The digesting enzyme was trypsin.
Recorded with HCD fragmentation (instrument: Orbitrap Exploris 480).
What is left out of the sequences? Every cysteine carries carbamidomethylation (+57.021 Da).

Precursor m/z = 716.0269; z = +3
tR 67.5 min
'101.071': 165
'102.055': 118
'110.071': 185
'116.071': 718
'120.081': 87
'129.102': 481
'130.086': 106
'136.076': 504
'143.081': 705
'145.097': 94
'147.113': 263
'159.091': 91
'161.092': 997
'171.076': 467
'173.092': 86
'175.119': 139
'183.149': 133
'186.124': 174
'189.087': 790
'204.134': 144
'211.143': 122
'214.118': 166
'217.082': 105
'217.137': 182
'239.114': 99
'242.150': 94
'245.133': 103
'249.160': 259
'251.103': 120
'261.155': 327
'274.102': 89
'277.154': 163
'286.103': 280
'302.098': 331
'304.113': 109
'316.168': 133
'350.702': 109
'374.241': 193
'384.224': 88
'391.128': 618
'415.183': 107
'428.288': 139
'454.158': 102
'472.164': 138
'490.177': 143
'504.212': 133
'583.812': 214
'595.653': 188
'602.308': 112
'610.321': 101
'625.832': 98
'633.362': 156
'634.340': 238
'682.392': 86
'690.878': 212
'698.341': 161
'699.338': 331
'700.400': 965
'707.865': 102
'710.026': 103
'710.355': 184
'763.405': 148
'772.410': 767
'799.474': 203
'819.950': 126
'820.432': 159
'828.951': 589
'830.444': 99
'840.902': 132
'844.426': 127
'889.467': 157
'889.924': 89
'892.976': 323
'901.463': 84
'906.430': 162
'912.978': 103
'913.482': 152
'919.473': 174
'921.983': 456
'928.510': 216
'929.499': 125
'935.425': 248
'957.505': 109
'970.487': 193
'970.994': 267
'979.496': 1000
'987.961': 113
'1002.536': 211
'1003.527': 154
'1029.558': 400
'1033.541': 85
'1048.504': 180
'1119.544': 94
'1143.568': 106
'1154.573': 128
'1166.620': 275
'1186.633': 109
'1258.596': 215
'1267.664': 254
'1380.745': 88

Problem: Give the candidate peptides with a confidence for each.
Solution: STN[+0.9840]GEIYLTHTEVPTQLGGK
How sure: very strong
Runners-up: none found

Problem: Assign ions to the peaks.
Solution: y18++ = 979.496, a2 = 161.092, y7 = 700.400, b2 = 189.087, y14++ = 772.410, y15++ = 828.951, imm. Y = 136.076, y1-H2O = 129.102, b2-H2O = 171.076, y17++ = 921.983, y10 = 1029.558, internal-N[+0.9840]GE = 302.098, y3 = 261.155, b3-H2O = 286.103, y11 = 1166.620, y18-H2O++ isotope = 970.994, y1 = 147.113, internal-IY-CO = 249.160, y12 = 1267.664, y12++ = 634.340, y9 = 928.510, y11++ = 583.812, y13++ = 690.878, y8 = 799.474, y4 = 374.241, y18-H2O++ = 970.487, imm. H = 110.071, parent-NH3+++ = 710.355, y2-H2O = 186.124, imm. Q = 101.071, internal-IY = 277.154, y15-NH3++ = 820.432, y17-H2O++ isotope = 913.482, y14-H2O++ = 763.405, y2 = 204.134, b5 = 490.177, b5-H2O = 472.164, y15-H2O++ = 819.950, imm. E = 102.055, b3 = 304.113, y7++ = 350.702, internal-N[+0.9840]GEI = 415.183, y1-NH3 = 130.086, internal-TN[+0.9840] = 217.082, parent-H2O+++ = 710.026, y17-H2O++ = 912.978, internal-TH = 239.114, internal-QL = 242.150, internal-TN[+0.9840]G = 274.102, y13 = 1380.745, y7-H2O = 682.392

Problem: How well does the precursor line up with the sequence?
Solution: Error in ppm: -0.1 (calculated m/z 716.0269).